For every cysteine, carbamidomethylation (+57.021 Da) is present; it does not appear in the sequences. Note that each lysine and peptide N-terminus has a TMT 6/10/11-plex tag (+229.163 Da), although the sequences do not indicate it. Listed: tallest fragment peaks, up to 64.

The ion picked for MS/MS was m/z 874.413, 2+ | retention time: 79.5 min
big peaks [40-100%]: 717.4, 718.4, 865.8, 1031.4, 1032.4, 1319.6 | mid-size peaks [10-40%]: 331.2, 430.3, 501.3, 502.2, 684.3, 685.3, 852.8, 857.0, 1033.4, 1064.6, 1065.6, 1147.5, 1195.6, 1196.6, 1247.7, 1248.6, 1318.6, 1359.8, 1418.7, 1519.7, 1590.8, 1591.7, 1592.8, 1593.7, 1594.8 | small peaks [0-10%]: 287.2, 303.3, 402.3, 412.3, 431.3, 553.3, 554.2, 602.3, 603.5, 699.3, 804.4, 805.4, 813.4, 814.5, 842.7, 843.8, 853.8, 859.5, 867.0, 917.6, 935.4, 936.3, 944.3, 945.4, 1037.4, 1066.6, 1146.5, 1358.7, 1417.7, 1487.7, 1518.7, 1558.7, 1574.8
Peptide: TVATDSMEMYQSR, probability 99%
Modified residues: only the fixed ones; Chemical formula: C69[13C]4H119N18[15N]O26S2; Monoisotopic mass: 1746.8120 Da; Intensity explained: 49%; Cleavages seen: 10 of 12; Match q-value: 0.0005; Organism: Paratrimastix pyriformis; Peptide ends: one end was not made by the enzyme; Residues whose order the peaks leave open: Q11-R13
Marked peaks:
a1 303.3
b1 331.2
a2 402.3
b2-H2O 412.3
b2 430.3
b2 isotope 431.3
b3 501.3
y4 553.3
b4 602.3
y5 684.3
b5-H2O 699.3
b5 717.4
b5 isotope 718.4
b6 804.4
y6 813.4
p-H2O++ 865.8
b7-H2O 917.6
b7 935.4
b7 isotope 936.3
y7 944.3
y8 1031.4
b8 1064.6
y9 1146.5
b9 1195.6
y10 1247.7
y11 1318.6
b10 1358.7
y12 1417.7

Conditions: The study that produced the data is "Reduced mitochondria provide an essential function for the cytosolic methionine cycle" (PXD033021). This sample is of Paratrimastix pyriformis origin. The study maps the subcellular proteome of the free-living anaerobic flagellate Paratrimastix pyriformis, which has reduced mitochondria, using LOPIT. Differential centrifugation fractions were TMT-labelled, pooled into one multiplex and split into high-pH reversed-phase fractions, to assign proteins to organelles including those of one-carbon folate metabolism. The sample: material: cells; tmt channels: differential centrifugation subcellular fractions (LOPIT). Digestion enzyme: trypsin. Instrument used: Orbitrap Fusion. Fragmentation used: CID. Fragment masses are of low resolution, good to about 0.5 m/z.